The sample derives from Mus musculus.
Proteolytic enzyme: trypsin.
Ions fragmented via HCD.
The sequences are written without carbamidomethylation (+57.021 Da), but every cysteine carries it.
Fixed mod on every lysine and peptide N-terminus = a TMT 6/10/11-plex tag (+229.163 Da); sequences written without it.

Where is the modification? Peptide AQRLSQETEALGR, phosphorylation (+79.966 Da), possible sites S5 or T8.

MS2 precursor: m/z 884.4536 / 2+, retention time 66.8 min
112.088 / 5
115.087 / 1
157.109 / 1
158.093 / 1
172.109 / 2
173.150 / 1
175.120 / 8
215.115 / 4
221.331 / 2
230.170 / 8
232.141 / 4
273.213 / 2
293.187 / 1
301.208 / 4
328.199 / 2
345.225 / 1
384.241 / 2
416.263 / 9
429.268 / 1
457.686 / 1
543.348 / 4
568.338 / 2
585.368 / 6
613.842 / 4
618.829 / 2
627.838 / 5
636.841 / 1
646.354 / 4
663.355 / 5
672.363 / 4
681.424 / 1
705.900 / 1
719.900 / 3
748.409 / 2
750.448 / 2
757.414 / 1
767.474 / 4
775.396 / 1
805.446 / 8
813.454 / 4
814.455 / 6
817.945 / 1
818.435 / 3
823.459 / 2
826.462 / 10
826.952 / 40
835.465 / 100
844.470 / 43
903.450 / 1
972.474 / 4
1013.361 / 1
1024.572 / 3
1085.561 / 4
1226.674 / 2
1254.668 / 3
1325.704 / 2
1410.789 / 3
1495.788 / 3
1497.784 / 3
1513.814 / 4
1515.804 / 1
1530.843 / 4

S5 accounts for y6 at 646.354, y7 at 775.396 and y8 at 903.450, which T8 cannot do. The modified residue is S5: AQRLS[Phospho]QETEALGR.

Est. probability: 99%
Fragment matches:
- imm(R-NH3), 112.088
- y1-H2O, 157.109
- y1-NH3, 158.093
- y1, 175.120
- y2-NH3, 215.115
- intact tag, 230.170
- y2, 232.141
- a1, 273.213
- b1, 301.208
- y3-NH3, 328.199
- y3, 345.225
- y4, 416.263
- b2, 429.268
- b3-NH3, 568.338
- b3, 585.368
- b9-H3PO4 2+, 627.838
- y6, 646.354
- b10-H3PO4 2+, 663.355
- b4-NH3, 681.424
- b11-H3PO4 2+, 719.900
- b12-H3PO4 2+, 748.409
- b5-H3PO4, 767.474
- y7, 775.396
- parent-H3PO4 2+, 835.465
- y8, 903.450
- y9-H3PO4, 972.474
- b7-H3PO4, 1024.572
- y10-H3PO4, 1085.561
- b9-H3PO4, 1254.668
- b10-H3PO4, 1325.704